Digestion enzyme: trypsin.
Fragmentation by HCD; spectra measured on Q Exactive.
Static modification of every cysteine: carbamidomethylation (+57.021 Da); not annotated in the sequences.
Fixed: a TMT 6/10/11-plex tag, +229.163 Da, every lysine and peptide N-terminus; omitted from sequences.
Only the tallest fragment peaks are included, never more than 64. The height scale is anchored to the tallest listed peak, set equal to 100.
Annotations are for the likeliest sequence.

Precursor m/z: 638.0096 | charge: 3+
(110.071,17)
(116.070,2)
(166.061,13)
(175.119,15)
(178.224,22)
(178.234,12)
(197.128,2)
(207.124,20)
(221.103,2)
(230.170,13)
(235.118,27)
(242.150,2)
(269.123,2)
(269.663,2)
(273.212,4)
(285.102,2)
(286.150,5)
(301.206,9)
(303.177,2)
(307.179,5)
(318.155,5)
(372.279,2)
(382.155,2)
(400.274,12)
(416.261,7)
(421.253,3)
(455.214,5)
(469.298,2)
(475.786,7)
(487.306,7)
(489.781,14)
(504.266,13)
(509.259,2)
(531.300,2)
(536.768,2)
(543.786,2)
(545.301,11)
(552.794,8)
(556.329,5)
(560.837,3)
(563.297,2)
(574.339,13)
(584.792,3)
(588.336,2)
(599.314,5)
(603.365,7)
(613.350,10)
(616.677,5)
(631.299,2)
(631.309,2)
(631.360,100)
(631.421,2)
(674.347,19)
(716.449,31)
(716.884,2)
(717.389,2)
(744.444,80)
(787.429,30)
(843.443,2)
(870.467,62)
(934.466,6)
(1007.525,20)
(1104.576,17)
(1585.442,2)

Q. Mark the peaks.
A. 175.12 = y1 +R | 303.18 = y2 +Q | 416.26 = y3 +L | 545.30 = y4 +E | 674.35 = y5 +E | 787.43 = y6 +I | 934.47 = y7 +M(ox) | 584.79 = y9 2+ +PH | 301.21 = b1 +A | 400.27 = b2 +V | 487.31 = b3 +S | 574.34 = b4 +S | 631.36 = b5 +G | 744.44 = b6 +L | 489.78 = b8 2+ +PH | 563.30 = b9 2+ +M(ox) | 286.15 = y2-NH3 | 870.47 = y7-CH4SO | 1007.53 = y8-CH4SO | 1104.58 = y9-CH4SO | 552.79 = y9-CH4SO 2+ | 469.30 = b3-H2O | 556.33 = b4-H2O | 613.35 = b5-H2O | 273.21 = a1 | 372.28 = a2 | 603.37 = a5 | 716.45 = a6 | 616.68 = p-CH4SO 3+ | 207.12 = internal-PH-CO | 235.12 = internal-PH | 242.15 = internal-LQ | 285.10 = internal-HM(ox) | 382.16 = internal-PHM(ox) | 110.07 = immonium H | 230.17 = whole tag

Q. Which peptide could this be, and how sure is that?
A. AVSSGLPHM(ox)IEELQR, probability 99%

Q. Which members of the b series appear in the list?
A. b1, b2, b3, b4, b5, b6, b8 and b9.

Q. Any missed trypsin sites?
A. No site was missed.

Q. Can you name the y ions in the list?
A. y1, y2, y3, y4, y5, y6, y7 and y9.

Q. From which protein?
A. Cullin 2 (Cul2, D4A0H4), residues 303 to 317; it is shared, with other genes numbering 1.